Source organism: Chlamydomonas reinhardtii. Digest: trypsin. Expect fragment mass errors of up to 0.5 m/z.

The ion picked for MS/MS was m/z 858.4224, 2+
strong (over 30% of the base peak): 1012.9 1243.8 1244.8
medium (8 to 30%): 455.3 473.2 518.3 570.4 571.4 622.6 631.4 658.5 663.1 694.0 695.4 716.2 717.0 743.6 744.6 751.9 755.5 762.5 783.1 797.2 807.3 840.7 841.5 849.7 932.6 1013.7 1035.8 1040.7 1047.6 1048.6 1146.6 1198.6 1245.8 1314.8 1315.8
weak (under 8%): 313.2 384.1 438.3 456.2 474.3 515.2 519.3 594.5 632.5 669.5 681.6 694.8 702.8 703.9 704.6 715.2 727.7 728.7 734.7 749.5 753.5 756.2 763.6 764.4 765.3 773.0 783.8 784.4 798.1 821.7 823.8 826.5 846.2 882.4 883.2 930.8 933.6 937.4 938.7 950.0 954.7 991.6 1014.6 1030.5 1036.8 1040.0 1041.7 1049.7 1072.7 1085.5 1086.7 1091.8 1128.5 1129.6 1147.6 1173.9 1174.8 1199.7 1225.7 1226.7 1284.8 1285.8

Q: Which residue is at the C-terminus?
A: Residue: arginine (R).

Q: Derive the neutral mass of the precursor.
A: Mass (neutral) 1714.830 Da, computed as (m/z − 1.00728) × 2.

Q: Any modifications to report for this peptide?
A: No, none to report.

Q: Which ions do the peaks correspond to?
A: y_4 (518.3); y_5 +I (631.4); y_6 +M (762.5); y_8 +GL (932.6); y_9 +D (1047.6); y_10 +V (1146.6); y_11 +P (1243.8); y_11 2+ (622.6); y_12 +A (1314.8); b_5 (473.2); b_6 +P (570.4); b_7 +V (669.5); b_8 +D (784.4); b_9 +G (841.5); b_10 +L (954.7); b_11 +M (1085.5); b_12 +I (1198.6); y_9-NH3 (1030.5); y_11-H2O (1225.7); b_3-H2O (313.2); b_5-H2O (455.3); b_10-NH3 (937.4); parent-H2O 2+ (849.7); b_5 M+1 (474.3); y_4 M+1 (519.3); b_6 M+1 (571.4); y_5 M+1 (632.5); y_6 M+1 (763.6); y_8 M+1 (933.6); y_9 M+1 (1048.6); y_10 M+1 (1147.6); b_12 M+1 (1199.7); y_11 M+1 (1244.8); y_12 M+1 (1315.8)

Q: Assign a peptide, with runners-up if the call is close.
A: NDTAAPVDGLMIQTNR
Est. probability: 0.99

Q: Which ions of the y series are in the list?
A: y4, y5, y6, y8, y9, y10, y11 and y12.

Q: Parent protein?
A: Beta-adaptin appendage C-terminal subdomain domain-containing protein (CHLRE_11g478156v5, A0A2K3D8H2), residues 656 to 671.